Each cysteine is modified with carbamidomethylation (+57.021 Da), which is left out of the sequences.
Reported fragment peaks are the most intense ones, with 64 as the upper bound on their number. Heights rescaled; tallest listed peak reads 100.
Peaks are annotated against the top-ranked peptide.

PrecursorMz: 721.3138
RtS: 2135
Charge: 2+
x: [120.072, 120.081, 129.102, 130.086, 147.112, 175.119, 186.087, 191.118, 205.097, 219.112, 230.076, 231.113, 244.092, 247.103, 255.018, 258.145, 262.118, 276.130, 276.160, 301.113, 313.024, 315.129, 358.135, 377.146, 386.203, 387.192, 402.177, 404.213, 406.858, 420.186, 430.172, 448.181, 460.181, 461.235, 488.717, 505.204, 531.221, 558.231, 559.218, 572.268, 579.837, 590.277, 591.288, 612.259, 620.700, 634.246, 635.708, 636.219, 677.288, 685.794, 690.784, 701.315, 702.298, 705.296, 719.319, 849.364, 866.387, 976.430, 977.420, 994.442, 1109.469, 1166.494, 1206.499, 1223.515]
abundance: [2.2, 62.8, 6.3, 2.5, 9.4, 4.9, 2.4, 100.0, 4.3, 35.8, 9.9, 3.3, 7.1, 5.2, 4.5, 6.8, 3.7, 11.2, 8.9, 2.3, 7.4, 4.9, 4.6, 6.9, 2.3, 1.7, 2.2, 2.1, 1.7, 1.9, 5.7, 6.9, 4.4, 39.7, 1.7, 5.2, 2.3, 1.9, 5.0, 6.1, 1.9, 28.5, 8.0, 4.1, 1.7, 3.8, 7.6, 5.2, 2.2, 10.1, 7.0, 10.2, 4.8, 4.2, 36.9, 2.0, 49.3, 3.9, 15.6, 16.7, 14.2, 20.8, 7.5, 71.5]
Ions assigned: 147.11 y1 | 404.21 y3 | 461.24 y4 | 590.28 y5 | 719.32 y6 | 866.39 y7 | 994.44 y8 | 1109.47 y9 | 1223.52 y11 | 612.26 y11(2+) | 685.79 y12(2+) | 219.11 b2 | 448.18 b5 | 129.10 y1-H2O | 130.09 y1-NH3 | 258.15 y2-H2O | 386.20 y3-H2O | 572.27 y5-H2O | 701.32 y6-H2O | 702.30 y6-NH3 | 849.36 y7-NH3 | 976.43 y8-H2O | 977.42 y8-NH3 | 488.72 y8-H2O(2+) | 1206.50 y11-NH3 | 677.29 y12-NH3(2+) | 430.17 b5-H2O | 558.23 b6-H2O | 559.22 b6-NH3 | 705.30 b7-H2O | 191.12 a2 | 420.19 a5 | 186.09 internal GQ | 205.10 internal FG | 230.08 internal GGD | 244.09 internal DQ | 262.12 internal FGG | 301.11 internal GDQ | 315.13 internal EGQ | 358.14 internal GGDQ | 377.15 internal FGGD | 120.08 immonium F
Peptide: AFGGDQFEEGQEK (99%)
Calculated mass: 1440.6157 Da
Intensity explained: 84%
Backbone bonds with an ion: 10 of 12
From protein: Solute carrier family 15 member 1 (SLC15A1, P46059)
Precursor neutral mass: 1440.613 Da

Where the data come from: The sample was taken from Homo sapiens. Precursors were fragmented using HCD.